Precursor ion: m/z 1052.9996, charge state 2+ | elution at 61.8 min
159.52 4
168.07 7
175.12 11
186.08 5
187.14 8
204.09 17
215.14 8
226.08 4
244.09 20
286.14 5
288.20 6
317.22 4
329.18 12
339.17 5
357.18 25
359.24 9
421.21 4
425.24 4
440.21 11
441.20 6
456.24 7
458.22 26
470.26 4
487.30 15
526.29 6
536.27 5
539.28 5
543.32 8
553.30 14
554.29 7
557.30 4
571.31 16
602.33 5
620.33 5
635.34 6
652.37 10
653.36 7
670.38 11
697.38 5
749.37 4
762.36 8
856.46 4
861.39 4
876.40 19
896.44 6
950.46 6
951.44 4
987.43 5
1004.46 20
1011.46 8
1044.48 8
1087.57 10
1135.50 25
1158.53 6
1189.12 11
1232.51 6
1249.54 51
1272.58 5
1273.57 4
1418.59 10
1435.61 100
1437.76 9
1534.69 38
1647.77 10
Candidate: TLNELVWNMQNC[Carbamidomethyl]DQALR
Certainty: 99%
Elemental formula: C88H141N27O29S2 | Calculated mass: 2103.9830 Da | Precursor mass error: +0.8 ppm | Matched intensity: 77% | From protein: C-type lectin domain-containing protein (PSYICH_LOCUS13351, A0A9P0D7W0)
Labelled peaks:
- 175.12: y1+
- 187.14: a2+
- 215.14: b2+
- 226.08: internal NE-H2O
- 244.09: internal NE
- 288.20: y2+
- 329.18: b3+
- 339.17: internal LNE-H2O
- 357.18: internal LNE
- 359.24: y3+
- 440.21: b4-H2O+
- 441.20: b4-NH3+
- 456.24: internal NELV
- 458.22: b4+
- 470.26: internal LNEL
- 487.30: y4+
- 543.32: a5+
- 553.30: b5-H2O+
- 554.29: b5-NH3+
- 571.31: b5+
- 602.33: y5+
- 652.37: b6-H2O+
- 653.36: b6-NH3+
- 670.38: b6+
- 762.36: y6+
- 856.46: b7+
- 876.40: y7+
- 987.43: y8-NH3+
- 1004.46: y8+
- 1044.48: parent-NH3++
- 1135.50: y9+
- 1232.51: y10-NH3+
- 1249.54: y10+
- 1418.59: y11-NH3+
- 1435.61: y11+
- 1534.69: y12+
- 1647.77: y13+

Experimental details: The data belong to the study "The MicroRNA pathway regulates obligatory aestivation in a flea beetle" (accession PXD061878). The sample analysed here came from Psylliodes chrysocephalus. Experimental condition: material: whole body, adult females (pool of 4). Proteins were proteolysed with trypsin. Tandem mass spectra were obtained on Q Exactive by means of HCD fragmentation.